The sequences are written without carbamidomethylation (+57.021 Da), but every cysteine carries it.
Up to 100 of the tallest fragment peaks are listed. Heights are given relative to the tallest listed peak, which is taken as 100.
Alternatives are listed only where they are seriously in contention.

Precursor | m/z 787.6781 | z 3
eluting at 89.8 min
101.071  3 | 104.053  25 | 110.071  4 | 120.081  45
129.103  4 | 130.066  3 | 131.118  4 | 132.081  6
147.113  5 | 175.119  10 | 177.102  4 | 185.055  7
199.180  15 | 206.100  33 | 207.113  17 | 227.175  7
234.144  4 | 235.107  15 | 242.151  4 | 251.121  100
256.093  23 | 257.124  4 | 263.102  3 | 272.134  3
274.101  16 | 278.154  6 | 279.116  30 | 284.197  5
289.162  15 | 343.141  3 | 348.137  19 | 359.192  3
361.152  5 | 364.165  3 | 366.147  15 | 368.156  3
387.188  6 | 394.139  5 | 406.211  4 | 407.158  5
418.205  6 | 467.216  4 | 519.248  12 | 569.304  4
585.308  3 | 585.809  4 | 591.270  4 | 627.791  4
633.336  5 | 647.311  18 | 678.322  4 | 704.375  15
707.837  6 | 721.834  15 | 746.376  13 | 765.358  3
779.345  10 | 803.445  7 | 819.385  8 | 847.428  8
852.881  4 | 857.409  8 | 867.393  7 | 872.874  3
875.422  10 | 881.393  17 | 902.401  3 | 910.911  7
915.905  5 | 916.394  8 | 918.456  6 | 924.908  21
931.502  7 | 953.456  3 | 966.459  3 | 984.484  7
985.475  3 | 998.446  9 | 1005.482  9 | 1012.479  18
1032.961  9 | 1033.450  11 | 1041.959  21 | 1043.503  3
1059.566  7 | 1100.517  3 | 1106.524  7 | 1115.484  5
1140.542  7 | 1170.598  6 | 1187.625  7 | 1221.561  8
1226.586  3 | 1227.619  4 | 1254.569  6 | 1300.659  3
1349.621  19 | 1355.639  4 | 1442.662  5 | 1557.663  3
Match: MFSFSGFDSTNQHT[Formyl]VQTENR (prob. 0.90)
Modifications: formylation on T14 | Chemical formula: C100H145N29O36S | Share of listed intensity explained: 59% | Backbone bonds with an ion: 19 of 19 | Order taken from the database: none
Peak labels:
175.119	y1
289.162	y2
418.205	y3
519.248	y4
647.311	y5
746.376	y6
875.422	y7
1012.479	y8
1140.542	y9
627.791	y10++
1355.639	y11
678.322	y11++
1442.662	y12
721.834	y12++
779.345	y13++
852.881	y14++
881.393	y15++
924.908	y16++
998.446	y17++
1041.959	y18++
1115.484	y19++
279.116	b2
366.147	b3
272.134	y2-NH3
857.409	y7-H2O
872.874	y15-NH3++
915.905	y16-H2O++
916.394	y16-NH3++
1032.961	y18-H2O++
1033.450	y18-NH3++
348.137	b3-H2O
251.121	a2
207.113	internal FS-CO
235.107	internal FS
263.102	internal FD
407.158	internal SGFD
101.071	imm(Q)
104.053	imm(M)
110.071	imm(H)
120.081	imm(F)

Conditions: Organism: Homo sapiens. Experimental condition: material: tumor tissue; clinical group: adamantinomatous craniopharyngioma. Protease used: trypsin. Recorded with HCD fragmentation (instrument: Q Exactive Plus).